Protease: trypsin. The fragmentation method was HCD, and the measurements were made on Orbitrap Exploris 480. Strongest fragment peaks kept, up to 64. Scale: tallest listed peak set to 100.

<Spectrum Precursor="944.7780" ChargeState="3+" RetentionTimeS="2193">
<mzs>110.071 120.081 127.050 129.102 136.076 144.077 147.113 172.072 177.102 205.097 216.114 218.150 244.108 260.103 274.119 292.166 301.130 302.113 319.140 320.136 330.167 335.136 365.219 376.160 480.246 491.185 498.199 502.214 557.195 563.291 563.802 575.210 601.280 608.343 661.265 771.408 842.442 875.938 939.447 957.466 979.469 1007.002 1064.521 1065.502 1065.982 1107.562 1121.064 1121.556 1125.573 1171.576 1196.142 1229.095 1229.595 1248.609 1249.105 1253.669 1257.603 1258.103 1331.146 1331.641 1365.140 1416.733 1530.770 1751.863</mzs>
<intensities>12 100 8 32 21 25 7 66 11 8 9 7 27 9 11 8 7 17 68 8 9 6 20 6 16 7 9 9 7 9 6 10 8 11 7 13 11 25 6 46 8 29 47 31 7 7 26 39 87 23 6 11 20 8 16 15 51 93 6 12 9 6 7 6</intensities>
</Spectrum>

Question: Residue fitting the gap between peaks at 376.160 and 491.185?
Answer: Subtraction gives 115.025, which matches the residue mass of aspartate (D) (115.027).

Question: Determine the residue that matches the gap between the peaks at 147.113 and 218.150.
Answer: The residue matching the gap of 71.037 is alanine (A), residue mass 71.037.

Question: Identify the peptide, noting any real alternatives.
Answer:
1. NGFGDTLDVYGYNYKPWAYKDFAK	0.90

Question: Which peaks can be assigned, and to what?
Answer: imm F at 120.081, y1-H2O at 129.102, imm Y at 136.076, a2 at 144.077, y1 at 147.113, b2 at 172.072, int(GF-CO) at 177.102, int(GF) at 205.097, y2 at 218.150, int(YK) at 292.166, b3-H2O at 301.130, b3-NH3 at 302.113, b3 at 319.140, int(DTL) at 330.167, int(GYN) at 335.136, y3 at 365.219, b4 at 376.160, y4 at 480.246, b5 at 491.185, int(YGYN) at 498.199, y9++ at 563.291, b6-NH3 at 575.210, y5 at 608.343, y6 at 771.408, y7 at 842.442, y14++ at 875.938, y15++ at 957.466, y16++ at 1007.002, y17++ at 1064.521, y9-H2O at 1107.562, y18++ at 1121.064, y18++ 13C at 1121.556, y9 at 1125.573, y19++ at 1171.576, y20++ at 1229.095, y20++ 13C at 1229.595, y21-H2O++ at 1248.609, y21-H2O++ 13C at 1249.105, y10 at 1253.669, y21++ at 1257.603, y21++ 13C at 1258.103, y22++ at 1331.146, y22++ 13C at 1331.641, y11 at 1416.733, y12 at 1530.770